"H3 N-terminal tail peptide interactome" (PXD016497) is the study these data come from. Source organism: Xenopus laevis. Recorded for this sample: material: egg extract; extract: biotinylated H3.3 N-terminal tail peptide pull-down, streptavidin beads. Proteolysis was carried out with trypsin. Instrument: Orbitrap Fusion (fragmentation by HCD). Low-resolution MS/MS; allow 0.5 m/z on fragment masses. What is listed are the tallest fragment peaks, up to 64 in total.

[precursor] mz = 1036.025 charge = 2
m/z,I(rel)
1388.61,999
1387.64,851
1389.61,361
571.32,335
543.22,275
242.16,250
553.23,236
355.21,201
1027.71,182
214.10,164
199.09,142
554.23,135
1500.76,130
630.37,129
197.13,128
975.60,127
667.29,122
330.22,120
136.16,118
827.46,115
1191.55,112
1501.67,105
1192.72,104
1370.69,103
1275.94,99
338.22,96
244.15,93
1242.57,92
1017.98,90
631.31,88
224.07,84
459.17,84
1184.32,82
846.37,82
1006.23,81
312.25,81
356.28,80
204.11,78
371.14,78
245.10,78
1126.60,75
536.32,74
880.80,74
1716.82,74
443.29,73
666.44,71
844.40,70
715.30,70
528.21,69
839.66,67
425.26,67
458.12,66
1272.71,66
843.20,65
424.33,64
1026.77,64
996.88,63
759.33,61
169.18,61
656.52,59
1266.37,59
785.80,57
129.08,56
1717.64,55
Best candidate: QLISEIPVTDSEESPELGK
How sure: high
PTMs: none
Molecular formula: C89H147N21O35
Theoretical neutral mass: 2070.0368 Da
Matched intensity: 48%
Cleavages seen: 9 of 18
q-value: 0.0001
Precursor neutral mass: 2070.035 Da
Ions assigned: 129.08 = y1-H2O | 204.11 = y2 | 214.10 = a2 | 224.07 = b2-H2O | 242.16 = b2 | 338.22 = b3-NH3 | 355.21 = b3 | 424.33 = b4-H2O | 425.26 = b4-NH3 | 543.22 = y5 or a5 | 553.23 = b5-H2O | 571.32 = b5 | 630.37 = y6 | 656.52 = a6 | 666.44 = b6-H2O | 667.29 = b6-NH3 | 759.33 = y7 | 975.60 = y9 | 1191.55 = y11 | 1192.72 = y11 iso1 | 1272.71 = y12-H2O | 1370.69 = y13-NH3 | 1387.64 = y13 | 1500.76 = y14 | 1501.67 = y14 iso1 | 1716.82 = y16 | 1717.64 = y16 iso1